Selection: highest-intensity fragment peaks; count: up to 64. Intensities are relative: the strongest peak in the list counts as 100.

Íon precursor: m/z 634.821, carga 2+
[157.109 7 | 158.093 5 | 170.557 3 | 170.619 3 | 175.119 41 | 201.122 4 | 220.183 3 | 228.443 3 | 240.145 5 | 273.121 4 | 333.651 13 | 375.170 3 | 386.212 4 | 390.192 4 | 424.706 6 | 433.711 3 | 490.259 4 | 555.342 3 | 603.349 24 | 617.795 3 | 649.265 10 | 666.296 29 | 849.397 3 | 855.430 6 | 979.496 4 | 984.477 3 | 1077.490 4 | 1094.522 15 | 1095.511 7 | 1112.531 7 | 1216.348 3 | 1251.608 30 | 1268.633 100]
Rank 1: RQEHDISLDR
Est. probability: 0.99
Not ruled out: n/a
Formula: C51H85N19O19; Share of listed intensity explained: 83%; Backbone bonds with an ion: 8 of 9; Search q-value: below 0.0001; Source protein: Symplekin (SYMPK, Q92797); Position in protein: 206-215
Interpreted peaks: 157.11 -> y1-H2O, 158.09 -> y1-NH3, 175.12 -> y1, 201.12 -> int(IS), 273.12 -> y2-NH3, 333.65 -> b5++, 386.21 -> a3, 390.19 -> b6++, 424.71 -> b7-H2O++, 433.71 -> b7++, 490.26 -> y4, 603.35 -> y5, 649.27 -> b5-NH3, 666.30 -> b5, 855.43 -> y7, 979.50 -> b8, 984.48 -> y8, 1077.49 -> b9-NH3, 1094.52 -> b9, 1095.51 -> y9-NH3, 1112.53 -> y9, 1268.63 -> prec

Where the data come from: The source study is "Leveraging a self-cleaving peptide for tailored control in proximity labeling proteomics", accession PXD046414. The analysed material came from Homo sapiens. Sample conditions: material: cells; extract: streptavidin pull-down of biotinylated proteins. Digestion: trypsin. Mass spectrometer used: Q Exactive HF. Peaks come from MaxQuant's processed lists, in which most multiply charged fragments are given as 1+.